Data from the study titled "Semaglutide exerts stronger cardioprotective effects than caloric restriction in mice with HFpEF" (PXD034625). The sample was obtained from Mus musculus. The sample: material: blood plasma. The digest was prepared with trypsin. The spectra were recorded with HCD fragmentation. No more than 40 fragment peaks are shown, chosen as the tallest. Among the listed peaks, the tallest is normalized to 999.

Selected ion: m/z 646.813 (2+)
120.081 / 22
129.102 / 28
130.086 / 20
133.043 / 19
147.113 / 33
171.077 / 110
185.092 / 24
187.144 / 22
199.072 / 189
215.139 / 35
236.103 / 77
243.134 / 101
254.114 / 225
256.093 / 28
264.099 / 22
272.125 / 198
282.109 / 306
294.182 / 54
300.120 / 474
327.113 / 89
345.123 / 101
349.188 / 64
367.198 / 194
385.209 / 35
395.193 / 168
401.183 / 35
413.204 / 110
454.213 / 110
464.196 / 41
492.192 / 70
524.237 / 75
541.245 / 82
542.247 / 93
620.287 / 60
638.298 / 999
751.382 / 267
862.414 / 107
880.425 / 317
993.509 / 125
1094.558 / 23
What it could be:
1. (+26)-DGTIEIPSC(cam)FK (confidence 85%)
Share of listed intensity explained: 87%; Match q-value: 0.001; Precursor neutral mass: 1291.611 Da; Residues the ladder does not order: D1-G2
Identified fragments: 120.08 = Imm-F, 129.10 = y1-H2O, 130.09 = y1-NH3, 133.04 = Imm-C(cam), 147.11 = y1, 171.08 = a2, 185.09 = internal PS, 187.14 = internal TI-CO, 199.07 = b2, 215.14 = internal TI, 243.13 = internal IE, 272.13 = a3, 282.11 = b3-H2O, 294.18 = y2, 300.12 = b3, 327.11 = internal PSC(cam)-H2O, 345.12 = internal PSC(cam), 385.21 = a4, 395.19 = b4-H2O, 413.20 = b4, 454.21 = y3, 492.19 = internal PSC(cam)F, 524.24 = b5-H2O, 541.25 = y4, 542.25 = b5, 620.29 = y5-H2O, 638.30 = y5, 751.38 = y6, 862.41 = y7-H2O, 880.43 = y7, 993.51 = y8, 1094.56 = y9